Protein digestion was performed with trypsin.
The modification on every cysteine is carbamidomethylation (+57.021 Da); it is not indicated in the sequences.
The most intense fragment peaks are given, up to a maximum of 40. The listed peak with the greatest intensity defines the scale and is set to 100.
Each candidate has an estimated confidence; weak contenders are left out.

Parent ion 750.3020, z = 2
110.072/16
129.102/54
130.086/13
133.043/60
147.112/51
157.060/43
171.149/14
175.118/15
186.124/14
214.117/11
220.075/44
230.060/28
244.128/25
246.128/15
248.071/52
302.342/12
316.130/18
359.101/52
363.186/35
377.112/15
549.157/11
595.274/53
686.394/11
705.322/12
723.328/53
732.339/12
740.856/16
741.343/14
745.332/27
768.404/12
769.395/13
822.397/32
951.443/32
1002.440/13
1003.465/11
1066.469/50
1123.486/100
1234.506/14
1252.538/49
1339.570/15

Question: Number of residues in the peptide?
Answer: 13 residues long.

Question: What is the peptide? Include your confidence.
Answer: CSEGDEVQTMSEK - 99%

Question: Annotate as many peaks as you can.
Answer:
129.102: y1-18
130.086: y1-17
133.043: a1
147.112: y1
220.075: a2
230.060: b2-18
248.071: b2
359.101: b3-18
363.186: y3
377.112: b3
549.157: b5
595.274: y5
705.322: y6-18
723.328: y6
822.397: y7
951.443: y8
1066.469: y9
1123.486: y10
1234.506: y11-18
1252.538: y11
1339.570: y12